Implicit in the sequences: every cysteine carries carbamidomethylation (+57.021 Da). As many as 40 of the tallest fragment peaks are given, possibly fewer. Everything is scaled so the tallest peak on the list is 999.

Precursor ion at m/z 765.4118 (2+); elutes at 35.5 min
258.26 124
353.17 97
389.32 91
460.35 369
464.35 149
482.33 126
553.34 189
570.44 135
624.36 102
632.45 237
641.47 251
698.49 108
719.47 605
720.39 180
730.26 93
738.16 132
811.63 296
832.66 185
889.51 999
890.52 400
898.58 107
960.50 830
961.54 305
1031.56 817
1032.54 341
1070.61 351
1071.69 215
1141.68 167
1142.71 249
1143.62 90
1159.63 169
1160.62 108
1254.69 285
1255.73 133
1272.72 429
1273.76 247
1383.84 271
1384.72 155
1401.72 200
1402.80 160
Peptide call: KELQAAGLSGDALEK (confidence 99%)
Modified residues: none
Error: -0.4 ppm
Intensity explained: 94%
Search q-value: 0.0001
Precursor neutral mass: 1528.809 Da
Labelled peaks: b2 = 258.26 | b3-H2O = 353.17 | y3 = 389.32 | y4 = 460.35 | b4-NH3 = 482.33 | b5-NH3 = 553.34 | b5 = 570.44 | b6-NH3 = 624.36 | y6 = 632.45 | b6 = 641.47 | b7 = 698.49 | y7 = 719.47 | y7 13C = 720.39 | b8 = 811.63 | y8 = 832.66 | y9 = 889.51 | y9 13C = 890.52 | b9 = 898.58 | y10 = 960.50 | y10 13C = 961.54 | y11 = 1031.56 | y11 13C = 1032.54 | b11 = 1070.61 | b11 13C = 1071.69 | b12 = 1141.68 | y12-NH3 = 1142.71 | y12-NH3 13C = 1143.62 | y12 = 1159.63 | y12 13C = 1160.62 | b13 = 1254.69 | y13 = 1272.72 | y13 13C = 1273.76 | b14 = 1383.84 | y14 = 1401.72 | y14 13C = 1402.80

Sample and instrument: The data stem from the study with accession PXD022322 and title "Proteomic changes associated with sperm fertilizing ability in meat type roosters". This one is from Gallus gallus. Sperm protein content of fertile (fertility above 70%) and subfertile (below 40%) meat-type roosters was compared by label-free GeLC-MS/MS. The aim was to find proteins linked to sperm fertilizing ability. Conditions of this sample: material: spermatozoa. Enzyme: trypsin. The instrument used was LTQ Orbitrap Velos. Fragment tolerance: 0.5 m/z.